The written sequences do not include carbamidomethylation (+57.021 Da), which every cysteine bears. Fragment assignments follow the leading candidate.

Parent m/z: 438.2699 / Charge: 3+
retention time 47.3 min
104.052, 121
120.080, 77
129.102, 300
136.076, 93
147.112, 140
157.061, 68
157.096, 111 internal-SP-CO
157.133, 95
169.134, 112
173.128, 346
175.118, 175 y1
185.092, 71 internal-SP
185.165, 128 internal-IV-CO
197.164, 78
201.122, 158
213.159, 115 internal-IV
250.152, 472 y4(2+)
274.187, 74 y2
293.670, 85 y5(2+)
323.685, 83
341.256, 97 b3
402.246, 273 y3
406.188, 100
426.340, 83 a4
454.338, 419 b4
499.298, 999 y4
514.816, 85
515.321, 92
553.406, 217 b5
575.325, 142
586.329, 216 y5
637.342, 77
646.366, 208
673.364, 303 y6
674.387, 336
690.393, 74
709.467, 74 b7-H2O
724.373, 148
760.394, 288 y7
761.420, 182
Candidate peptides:
1) KIVIVSSSPQVR - 0.99
Molecular formula: C58H105N17O17; Calculated monoisotopic mass: 1311.7874 Da; Precursor mass error: +0.3 ppm; Intensity explained: 57%; Backbone bonds with an ion: 9 of 11; Precursor neutral mass: 1311.788 Da; Order not shown by the fragments: K1-V3

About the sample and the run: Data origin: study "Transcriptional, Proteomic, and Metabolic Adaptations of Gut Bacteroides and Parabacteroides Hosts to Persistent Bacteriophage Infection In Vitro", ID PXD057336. Digestion enzyme: trypsin. Precursors were fragmented using HCD; instrument: Orbitrap Exploris 480.